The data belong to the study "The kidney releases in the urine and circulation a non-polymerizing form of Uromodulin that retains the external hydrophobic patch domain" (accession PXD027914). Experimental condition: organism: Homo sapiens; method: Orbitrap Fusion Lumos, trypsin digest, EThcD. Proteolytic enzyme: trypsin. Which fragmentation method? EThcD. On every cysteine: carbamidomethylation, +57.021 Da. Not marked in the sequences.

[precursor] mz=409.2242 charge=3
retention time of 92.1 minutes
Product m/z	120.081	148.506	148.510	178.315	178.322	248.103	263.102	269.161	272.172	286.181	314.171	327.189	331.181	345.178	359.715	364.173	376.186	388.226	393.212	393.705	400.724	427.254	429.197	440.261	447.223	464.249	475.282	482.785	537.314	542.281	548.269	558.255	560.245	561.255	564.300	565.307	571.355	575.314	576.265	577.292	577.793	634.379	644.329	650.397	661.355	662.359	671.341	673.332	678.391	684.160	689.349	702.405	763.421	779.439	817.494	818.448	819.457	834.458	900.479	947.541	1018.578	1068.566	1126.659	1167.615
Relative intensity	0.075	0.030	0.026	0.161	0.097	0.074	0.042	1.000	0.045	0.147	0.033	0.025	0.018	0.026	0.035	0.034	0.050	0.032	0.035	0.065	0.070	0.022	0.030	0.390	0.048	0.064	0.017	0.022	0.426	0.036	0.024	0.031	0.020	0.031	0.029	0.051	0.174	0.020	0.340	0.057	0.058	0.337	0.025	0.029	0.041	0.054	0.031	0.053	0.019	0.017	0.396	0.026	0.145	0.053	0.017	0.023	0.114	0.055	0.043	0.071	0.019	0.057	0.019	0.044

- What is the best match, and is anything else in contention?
  FDLAEIPPAPR, 99%

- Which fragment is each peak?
  imm(F) 120.081
b2 263.102
y5²⁺ 269.161
y2 272.172
internal LAE 314.171
z3 327.189
b3 376.186
c3 393.212
internal LAEI 427.254
internal DLAE 429.197
y4 440.261
b4 447.223
c4 464.249
y5 537.314
a5 548.269
b5-H2O 558.255
b5 576.265
z6 634.379
y6 650.397
a6 661.355
b6-H2O 671.341
b6 689.349
z7 763.421
y7 779.439
z8 834.458
c8 900.479
z9 947.541
c10 1068.566

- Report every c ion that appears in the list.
  c3, c4, c8 and c10.

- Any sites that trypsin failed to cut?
  It has none.

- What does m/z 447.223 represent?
  Assignment for m/z 447.223: b4, i.e. the first 4 residues (FDLA), charge 1+.